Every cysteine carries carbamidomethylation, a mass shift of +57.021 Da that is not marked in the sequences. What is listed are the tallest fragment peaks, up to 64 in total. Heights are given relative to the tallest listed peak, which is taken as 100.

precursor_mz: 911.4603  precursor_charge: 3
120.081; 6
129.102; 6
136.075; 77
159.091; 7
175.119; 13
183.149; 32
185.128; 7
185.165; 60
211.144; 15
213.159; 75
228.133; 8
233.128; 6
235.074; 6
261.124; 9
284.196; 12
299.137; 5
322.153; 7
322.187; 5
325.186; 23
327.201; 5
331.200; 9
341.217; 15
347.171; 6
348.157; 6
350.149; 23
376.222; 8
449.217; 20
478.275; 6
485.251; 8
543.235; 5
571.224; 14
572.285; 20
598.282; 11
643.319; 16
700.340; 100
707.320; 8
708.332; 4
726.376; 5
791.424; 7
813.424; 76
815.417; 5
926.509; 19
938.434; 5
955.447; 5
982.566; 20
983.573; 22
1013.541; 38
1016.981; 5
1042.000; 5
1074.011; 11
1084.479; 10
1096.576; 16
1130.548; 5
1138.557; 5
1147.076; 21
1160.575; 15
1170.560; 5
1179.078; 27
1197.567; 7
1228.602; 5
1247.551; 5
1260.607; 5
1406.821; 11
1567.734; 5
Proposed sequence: VIYPINSADKNDEIM[Oxidation]SLLGASYFR
Conf.: possible, 50%
Runners-up: VLYPINSADKNDEIM[Oxidation]SLLGASYFR (possible, 50%)
What each peak is, taking the likeliest candidate: {"y1": 175.12, "y2": 322.19, "y3": 485.25, "y4": 572.29, "y5": 643.32, "y6": 700.34, "y7": 813.42, "y8": 926.51, "y9": 1013.54, "y10": 1160.58, "y18++": 1016.98, "y19++": 1074.01, "y20++": 1130.55, "y21++": 1179.08, "y22++": 1260.61, "b2": 213.16, "b3": 376.22, "y10-CH4SO": 1096.58, "y19-CH4SO++": 1042.00, "y21-CH4SO++": 1147.08, "y21-NH3++": 1170.56, "y22-CH4SO++": 1228.60, "a2": 185.17, "internal-PI-CO": 183.15, "internal-PI": 211.14, "internal-IN": 228.13, "internal-YP-CO": 233.13, "internal-M[Oxidation]S": 235.07, "internal-YP": 261.12, "internal-LLG": 284.20, "internal-PIN": 325.19, "internal-IM[Oxidation]S": 348.16, "internal-PINSAD": 598.28, "imm F": 120.08, "imm Y": 136.08}

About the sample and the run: Enzyme: trypsin. Acquisition: HCD on Q Exactive.